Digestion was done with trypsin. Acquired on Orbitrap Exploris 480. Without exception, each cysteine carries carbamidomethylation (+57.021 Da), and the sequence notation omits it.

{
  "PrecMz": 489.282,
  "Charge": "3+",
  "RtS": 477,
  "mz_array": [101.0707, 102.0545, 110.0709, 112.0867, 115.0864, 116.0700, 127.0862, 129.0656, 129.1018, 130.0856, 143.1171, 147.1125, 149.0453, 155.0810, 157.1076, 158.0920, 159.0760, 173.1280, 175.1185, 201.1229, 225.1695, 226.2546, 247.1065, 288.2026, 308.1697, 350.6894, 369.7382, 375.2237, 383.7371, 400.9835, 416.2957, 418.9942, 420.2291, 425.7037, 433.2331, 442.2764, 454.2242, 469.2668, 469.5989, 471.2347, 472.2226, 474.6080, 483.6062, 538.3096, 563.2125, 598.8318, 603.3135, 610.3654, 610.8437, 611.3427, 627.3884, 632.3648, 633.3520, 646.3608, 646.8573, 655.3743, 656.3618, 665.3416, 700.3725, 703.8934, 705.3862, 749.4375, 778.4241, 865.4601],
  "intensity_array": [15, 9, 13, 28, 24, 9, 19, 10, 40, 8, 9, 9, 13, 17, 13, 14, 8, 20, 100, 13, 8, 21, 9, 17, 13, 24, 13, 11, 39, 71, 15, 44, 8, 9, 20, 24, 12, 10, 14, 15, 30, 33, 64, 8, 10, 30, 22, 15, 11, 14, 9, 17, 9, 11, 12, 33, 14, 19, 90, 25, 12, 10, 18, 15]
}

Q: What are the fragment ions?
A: {"175.1185": "y1", "603.3135": "y6", "700.3725": "y7", "350.6894": "y7^2", "598.8318": "y12^2", "655.3743": "y13^2", "442.2764": "b4", "610.3654": "b6", "383.7371": "b7^2", "610.8437": "b12^2", "646.3608": "b13^2", "157.1076": "y1-H2O", "158.0920": "y1-NH3", "420.2291": "y8-NH3^2", "646.8573": "y13-NH3^2", "127.0862": "b2-NH3^2", "749.4375": "b7-NH3", "375.2237": "b7-NH3^2", "483.6062": "precursor-NH3^3", "129.0656": "internal GA", "155.0810": "internal PG", "101.0707": "imm Q", "112.0867": "imm R-NH3", "611.3427": "b12^2 13C"}

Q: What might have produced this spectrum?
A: RLATPARPGATQAR [high]

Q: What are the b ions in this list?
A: b4, b6, b7, b12 and b13.

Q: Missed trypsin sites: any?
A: Yes: after R1 (1 in all).